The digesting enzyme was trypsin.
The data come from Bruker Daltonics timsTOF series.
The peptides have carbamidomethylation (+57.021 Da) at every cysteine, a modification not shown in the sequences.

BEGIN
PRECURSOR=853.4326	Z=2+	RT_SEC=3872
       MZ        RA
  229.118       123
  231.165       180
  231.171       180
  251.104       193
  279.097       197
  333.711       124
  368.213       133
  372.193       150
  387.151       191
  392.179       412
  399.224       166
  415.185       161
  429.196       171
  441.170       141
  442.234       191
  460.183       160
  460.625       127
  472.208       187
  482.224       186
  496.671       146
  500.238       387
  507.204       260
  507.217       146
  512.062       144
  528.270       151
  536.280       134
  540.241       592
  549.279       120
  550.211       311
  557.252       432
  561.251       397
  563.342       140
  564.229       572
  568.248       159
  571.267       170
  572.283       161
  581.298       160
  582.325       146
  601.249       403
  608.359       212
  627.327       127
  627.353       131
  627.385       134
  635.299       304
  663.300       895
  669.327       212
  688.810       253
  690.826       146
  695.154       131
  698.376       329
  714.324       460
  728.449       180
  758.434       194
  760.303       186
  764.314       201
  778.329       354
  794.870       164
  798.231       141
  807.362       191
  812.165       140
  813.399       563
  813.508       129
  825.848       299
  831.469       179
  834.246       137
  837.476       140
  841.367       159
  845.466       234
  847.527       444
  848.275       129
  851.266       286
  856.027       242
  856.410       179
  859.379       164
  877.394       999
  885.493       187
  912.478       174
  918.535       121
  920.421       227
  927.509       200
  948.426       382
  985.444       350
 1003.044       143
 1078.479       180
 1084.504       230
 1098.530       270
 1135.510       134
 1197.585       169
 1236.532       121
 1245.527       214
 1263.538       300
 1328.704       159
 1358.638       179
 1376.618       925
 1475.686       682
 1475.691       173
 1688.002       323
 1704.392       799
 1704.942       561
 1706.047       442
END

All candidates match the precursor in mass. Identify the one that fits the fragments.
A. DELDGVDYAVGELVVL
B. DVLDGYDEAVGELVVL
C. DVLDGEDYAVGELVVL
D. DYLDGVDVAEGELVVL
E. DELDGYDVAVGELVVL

Option D, DYLDGVDVAEGELVVL. Count the b and y ions that match: 5 for A, 8 for B, 6 for C, 13 for D and 5 for E.

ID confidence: 99%
Assignments: {"y2": 231.171, "a2": 251.104, "b2": 279.097, "internal-DGVD": 387.151, "b3": 392.179, "internal-GELV": 399.224, "internal-DVAE": 415.185, "internal-EGEL": 429.196, "b4": 507.204, "b5": 564.229, "a6": 635.299, "b6": 663.300, "y7": 758.434, "b7-18": 760.303, "b7": 778.329, "b8-18": 859.379, "b8": 877.394, "b9": 948.426, "b12-18": 1245.527, "b12": 1263.538, "b13": 1376.618, "b14": 1475.691}